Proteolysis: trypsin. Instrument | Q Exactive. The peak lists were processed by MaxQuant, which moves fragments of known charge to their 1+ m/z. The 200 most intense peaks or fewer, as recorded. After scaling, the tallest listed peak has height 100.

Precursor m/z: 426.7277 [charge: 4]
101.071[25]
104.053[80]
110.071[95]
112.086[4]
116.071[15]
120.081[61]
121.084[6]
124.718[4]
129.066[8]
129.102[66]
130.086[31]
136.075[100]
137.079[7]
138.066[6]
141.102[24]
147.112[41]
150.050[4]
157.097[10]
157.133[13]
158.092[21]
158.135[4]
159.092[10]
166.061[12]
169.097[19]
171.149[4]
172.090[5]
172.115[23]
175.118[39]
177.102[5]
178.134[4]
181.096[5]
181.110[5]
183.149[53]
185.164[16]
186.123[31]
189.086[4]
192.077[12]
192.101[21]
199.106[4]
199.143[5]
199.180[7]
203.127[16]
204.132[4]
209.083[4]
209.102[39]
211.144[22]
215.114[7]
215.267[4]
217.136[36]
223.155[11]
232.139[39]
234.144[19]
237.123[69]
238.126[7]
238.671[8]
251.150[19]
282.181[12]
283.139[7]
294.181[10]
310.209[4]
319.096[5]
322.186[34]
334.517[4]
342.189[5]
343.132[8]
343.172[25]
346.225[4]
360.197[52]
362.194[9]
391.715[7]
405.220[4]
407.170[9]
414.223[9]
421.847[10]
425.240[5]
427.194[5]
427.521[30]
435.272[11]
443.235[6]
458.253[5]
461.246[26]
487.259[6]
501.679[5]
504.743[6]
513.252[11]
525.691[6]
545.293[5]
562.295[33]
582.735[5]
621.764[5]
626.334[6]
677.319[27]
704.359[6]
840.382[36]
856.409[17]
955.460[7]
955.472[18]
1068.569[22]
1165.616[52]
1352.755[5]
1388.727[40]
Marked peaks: 175.12 y1; 232.14 y2; 360.20 y3; 461.25 y4; 562.30 y5; 677.32 y6; 840.38 y7; 513.25 y8^2; 626.33 y10^2; 1388.73 y11; 487.26 y12^3; 158.09 y1-NH3; 215.11 y2-NH3; 342.19 y3-H2O; 343.17 y3-NH3; 172.09 y3-NH3^2; 443.24 y4-H2O; 504.74 y8-NH3^2; 217.14 a2; 322.19 internal-LAH; 435.27 internal-LAHL; 101.07 Q immonium; 104.05 M immonium; 110.07 H immonium; 112.09 R-NH3 immonium; 136.08 Y immonium; 137.08 Y immonium+i
Possible sequences:
1) MLAHLLK[Carbamidomethyl]YDTTQGR (0.90)
Mods: carbamidomethylation on K7
Chemical formula: C74H122N22O22S
Calculated monoisotopic mass: 1702.8825 Da
Precursor error: -0.5 ppm
Matched intensity: 43%
Bond coverage: 11 of 13
Residues the ladder does not order: M1-L2